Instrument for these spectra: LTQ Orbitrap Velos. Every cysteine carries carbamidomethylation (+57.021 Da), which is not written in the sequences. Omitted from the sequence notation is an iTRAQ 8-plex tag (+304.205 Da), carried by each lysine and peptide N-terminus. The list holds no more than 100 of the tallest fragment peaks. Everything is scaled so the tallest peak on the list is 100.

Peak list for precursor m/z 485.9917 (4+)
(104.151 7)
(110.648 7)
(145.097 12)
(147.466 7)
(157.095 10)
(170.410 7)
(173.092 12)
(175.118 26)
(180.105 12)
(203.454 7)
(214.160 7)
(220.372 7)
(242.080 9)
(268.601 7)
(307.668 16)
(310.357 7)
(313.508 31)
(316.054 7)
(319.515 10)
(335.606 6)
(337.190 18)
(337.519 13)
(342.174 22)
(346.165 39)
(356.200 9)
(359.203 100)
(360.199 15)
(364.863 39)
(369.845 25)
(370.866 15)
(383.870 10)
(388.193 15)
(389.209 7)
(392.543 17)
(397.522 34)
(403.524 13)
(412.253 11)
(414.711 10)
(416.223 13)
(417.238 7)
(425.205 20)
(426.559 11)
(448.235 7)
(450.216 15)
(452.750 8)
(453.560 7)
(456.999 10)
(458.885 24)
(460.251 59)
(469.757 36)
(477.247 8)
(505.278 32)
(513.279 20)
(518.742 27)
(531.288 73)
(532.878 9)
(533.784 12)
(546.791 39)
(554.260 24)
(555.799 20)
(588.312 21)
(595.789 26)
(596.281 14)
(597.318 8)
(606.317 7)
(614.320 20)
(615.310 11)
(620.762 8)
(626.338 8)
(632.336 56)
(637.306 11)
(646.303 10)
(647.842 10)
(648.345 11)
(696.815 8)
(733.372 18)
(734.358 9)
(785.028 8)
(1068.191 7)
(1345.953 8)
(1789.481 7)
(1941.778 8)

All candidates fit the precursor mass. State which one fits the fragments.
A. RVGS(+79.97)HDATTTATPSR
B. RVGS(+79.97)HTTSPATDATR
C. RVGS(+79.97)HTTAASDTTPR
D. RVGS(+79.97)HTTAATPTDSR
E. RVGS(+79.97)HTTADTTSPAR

The answer is A, RVGS(+79.97)HDATTTATPSR. Matched b and y fragment ions: 12 for A, 1 for B, 2 for C, 1 for D and 3 for E.

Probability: 0.99
Fragment matches: y1 175.118 | y3 359.203 | y3++ 180.105 | y4 460.251 | y5 531.288 | y6 632.336 | y7 733.372 | b6++ 518.742 | b6+++ 346.165 | b7++ 554.260 | b7+++ 369.845 | b8+++ 403.524 | y3-NH3 342.174 | y5-H2O 513.279 | y6-H2O 614.320 | y6-NH3 615.310 | y6-H2O++ 307.668 | b5-H3PO4++ 412.253 | b6-H3PO4++ 469.757 | b7-H3PO4++ 505.278 | b8-H3PO4++ 555.799 | b8-H2O++ 595.789 | b8-NH3++ 596.281 | b9-H3PO4++ 606.317 | b9-H2O++ 646.303 | b10-H2O++ 696.815 | internal-AT-CO 145.097 | internal-VG 157.095 | internal-AT 173.092